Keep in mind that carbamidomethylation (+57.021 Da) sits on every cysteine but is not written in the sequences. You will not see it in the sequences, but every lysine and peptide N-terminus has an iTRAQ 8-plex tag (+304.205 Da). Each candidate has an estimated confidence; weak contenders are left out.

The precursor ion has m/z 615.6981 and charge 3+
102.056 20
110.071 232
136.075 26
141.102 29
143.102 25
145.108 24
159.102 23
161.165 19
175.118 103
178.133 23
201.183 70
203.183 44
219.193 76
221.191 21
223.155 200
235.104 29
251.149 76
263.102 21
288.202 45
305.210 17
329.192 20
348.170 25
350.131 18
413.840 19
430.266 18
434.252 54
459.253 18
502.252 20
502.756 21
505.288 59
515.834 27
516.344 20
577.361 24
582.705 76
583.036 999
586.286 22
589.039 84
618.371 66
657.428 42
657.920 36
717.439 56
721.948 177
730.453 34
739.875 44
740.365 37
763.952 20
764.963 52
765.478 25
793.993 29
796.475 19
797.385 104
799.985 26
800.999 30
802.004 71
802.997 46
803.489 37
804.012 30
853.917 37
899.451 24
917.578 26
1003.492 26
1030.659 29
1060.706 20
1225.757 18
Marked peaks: 583.036 prec-H3PO4³⁺, 175.118 y(1), 618.371 b(3), 505.288 b(2), 717.439 b(4), 434.252 b(1), 288.202 y(2), 657.428 y(9)-H3PO4²⁺, 730.453 b(8)-H3PO4²⁺, 1030.659 y(6)-H3PO4, 515.834 y(6)-H3PO4²⁺, 917.578 y(5)-H3PO4, 305.210 tag ion
First choice: EALVLQKS(+79.97)LR
Confidence in the match: 0.99
Monoisotopic mass: 1844.0746 Da
Mass error: -1.2 ppm
Cleavages seen: 6 of 9
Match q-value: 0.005
Organism: Phaeodactylum tricornutum
Order not fixed by the main ion series: L5-S8

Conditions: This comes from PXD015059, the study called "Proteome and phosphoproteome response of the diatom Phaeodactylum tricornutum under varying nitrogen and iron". The sample material stems from Phaeodactylum tricornutum. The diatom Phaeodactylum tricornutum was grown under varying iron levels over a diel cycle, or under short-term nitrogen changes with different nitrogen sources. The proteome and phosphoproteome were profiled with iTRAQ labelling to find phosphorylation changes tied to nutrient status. Sample details: material: cells. The peptides come from proteins digested with trypsin. Instrument = LTQ Orbitrap Velos.